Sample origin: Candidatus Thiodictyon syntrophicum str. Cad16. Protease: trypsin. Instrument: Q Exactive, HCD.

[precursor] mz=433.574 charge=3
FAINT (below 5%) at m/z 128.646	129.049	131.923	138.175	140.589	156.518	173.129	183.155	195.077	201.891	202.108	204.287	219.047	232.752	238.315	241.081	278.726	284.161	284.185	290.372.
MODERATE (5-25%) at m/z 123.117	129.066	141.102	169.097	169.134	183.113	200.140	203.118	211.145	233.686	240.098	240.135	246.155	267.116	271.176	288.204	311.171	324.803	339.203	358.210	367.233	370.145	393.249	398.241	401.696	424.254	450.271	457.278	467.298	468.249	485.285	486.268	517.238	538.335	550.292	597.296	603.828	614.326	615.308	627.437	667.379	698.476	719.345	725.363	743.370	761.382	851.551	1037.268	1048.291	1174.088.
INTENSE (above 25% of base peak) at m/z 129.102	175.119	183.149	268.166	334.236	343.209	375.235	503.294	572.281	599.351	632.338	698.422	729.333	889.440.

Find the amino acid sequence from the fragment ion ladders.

Charge 3+ and m/z 433.574 put the neutral mass of the precursor at 1297.700 Da.

y ions read from the C-terminal end; the starting point is water plus a proton (19.018):
y1 175.119: +156.101 = R
y2 288.204: +113.085 = L/I
y3 375.235: +87.031 = S
y4 503.294: +128.059 = Q
y5 632.338: +129.044 = E
y6 761.382: +129.044 = E
y? 889.440: +128.058 = tentatively Q, or A + G, order unknown
Last y ion to MH+: 409.27 = an open gap

The b series goes from the N-terminus, and its starting value is a proton (1.007):
b2 200.140: +199.133 = tentatively A + K, order unknown
b? 467.298: +267.158 = an open gap
b? 538.335: +71.037 = A
b? 667.379: +129.044 = E

Between the cleavages of b 200.140 and y 889.440, by the precursor mass: 210.13 = tentatively L/I + P, order unknown
Between the cleavages of b 467.298 and y 889.440, by the precursor mass: 57.02 = G

So far the sequence reads <gap 199.133><gap 210.13>GAEEQSLR, with masses in place of the unread parts. Leu and Ile weigh the same, so both are written L.

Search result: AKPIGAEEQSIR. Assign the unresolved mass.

Gap 199.133 -> AK (199.132)
Gap 210.13 -> PI (210.137)
Whole peptide: calculated 1297.699 Da, measured 1297.700.

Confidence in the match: 0.98
Fragment annotation:
y1	175.12
b2-NH3	183.11
b2	200.14
y2-NH3	271.18
y2	288.20
y3-NH3	358.21
y3	375.24
b4-NH3	393.25
b5-NH3	450.27
b5	467.30
internal PIGAE	468.25
y4-H2O	485.29
y4-NH3	486.27
y4	503.29
b6	538.34
y10²⁺	550.29
y5-NH3	615.31
y5	632.34
b7	667.38
y6-H2O	743.37
y6	761.38
y8	889.44
Another precursor seems to contribute: APVAAPAAAK, 2+, precursor 433.76. Ions: b2 169.10, b3 268.17, b4 339.20, y5 457.28, y7 599.35, y8 698.42